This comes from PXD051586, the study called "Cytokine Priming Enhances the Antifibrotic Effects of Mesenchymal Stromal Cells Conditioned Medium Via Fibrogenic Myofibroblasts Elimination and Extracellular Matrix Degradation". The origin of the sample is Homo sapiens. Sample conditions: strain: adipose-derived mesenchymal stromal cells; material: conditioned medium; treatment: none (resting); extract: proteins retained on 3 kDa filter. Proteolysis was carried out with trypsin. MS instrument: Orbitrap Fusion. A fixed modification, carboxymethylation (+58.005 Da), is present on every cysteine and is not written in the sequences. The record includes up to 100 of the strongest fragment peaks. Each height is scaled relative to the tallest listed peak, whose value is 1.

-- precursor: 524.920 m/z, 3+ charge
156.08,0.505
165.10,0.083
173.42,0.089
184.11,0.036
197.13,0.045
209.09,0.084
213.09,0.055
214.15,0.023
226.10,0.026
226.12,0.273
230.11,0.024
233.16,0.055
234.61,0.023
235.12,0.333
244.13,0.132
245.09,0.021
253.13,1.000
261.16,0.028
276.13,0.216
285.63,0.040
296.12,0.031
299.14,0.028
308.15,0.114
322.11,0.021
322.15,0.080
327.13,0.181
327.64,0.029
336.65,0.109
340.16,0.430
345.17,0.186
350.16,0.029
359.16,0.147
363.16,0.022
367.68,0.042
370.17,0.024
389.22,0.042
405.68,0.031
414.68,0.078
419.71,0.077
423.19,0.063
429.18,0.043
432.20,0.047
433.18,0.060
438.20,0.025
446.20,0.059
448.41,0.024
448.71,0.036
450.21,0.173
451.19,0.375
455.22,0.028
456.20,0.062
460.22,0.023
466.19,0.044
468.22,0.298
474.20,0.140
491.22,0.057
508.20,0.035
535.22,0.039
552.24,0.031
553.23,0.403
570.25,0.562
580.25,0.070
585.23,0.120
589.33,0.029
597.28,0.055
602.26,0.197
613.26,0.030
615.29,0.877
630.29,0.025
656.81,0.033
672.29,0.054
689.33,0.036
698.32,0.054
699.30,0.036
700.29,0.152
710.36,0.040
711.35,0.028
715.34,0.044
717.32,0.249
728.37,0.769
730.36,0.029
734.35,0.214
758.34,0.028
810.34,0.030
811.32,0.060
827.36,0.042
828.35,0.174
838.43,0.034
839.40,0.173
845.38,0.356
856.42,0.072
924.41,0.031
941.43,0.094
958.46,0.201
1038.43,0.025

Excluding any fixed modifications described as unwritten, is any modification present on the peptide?
No, there is none to report.

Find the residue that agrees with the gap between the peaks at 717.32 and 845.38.
Observed 128.06, residue mass 128.06, matched to glutamine (Q).

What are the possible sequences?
{"DKPDNFQLFQSPH": "very strong, 99%"}

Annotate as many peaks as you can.
y1 (156.08) | y2 (253.13) | y3 (340.16) | y4 (468.22) | y4²⁺ (234.61) | y5 (615.29) | y5²⁺ (308.15) | y6 (728.37) | y7 (856.42) | b2 (244.13) | b5 (570.25) | b5²⁺ (285.63) | b6 (717.32) | b6²⁺ (359.16) | b7 (845.38) | b7²⁺ (423.19) | b8 (958.46) | y2-H2O (235.12) | y3-H2O (322.15) | y4-H2O (450.21) | y4-NH3 (451.19) | y4-NH3²⁺ (226.10) | y5-H2O (597.28) | y5-H2O²⁺ (299.14) | y6-H2O (710.36) | y6-NH3 (711.35) | y7-H2O (838.43) | y7-NH3 (839.40) | y7-H2O²⁺ (419.71) | b2-H2O (226.12) | b4-H2O (438.20) | b5-H2O (552.24) | b5-NH3 (553.23) | b6-H2O (699.30) | b6-NH3 (700.29) | b6-H2O²⁺ (350.16) | b7-H2O (827.36) | b7-NH3 (828.35) | b7-NH3²⁺ (414.68) | b8-NH3 (941.43) | a6 (689.33) | internal PD (213.09) | internal LF-CO (233.16) | internal LF (261.16) | internal FQ (276.13) | internal PDN (327.13) | internal FQS (363.16) | internal FQL (389.22) | internal KPDN (455.22) | internal FQSP (460.22) | internal PDNF (474.20) | internal PDNFQ (602.26) | internal PDNFQL (715.34)

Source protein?
Serotransferrin (TF, Q29443, Bos taurus), residues 300 to 312.

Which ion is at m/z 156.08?
Ion: y1. m/z: 156.08. Corresponds to the last residue (H), charge 1+.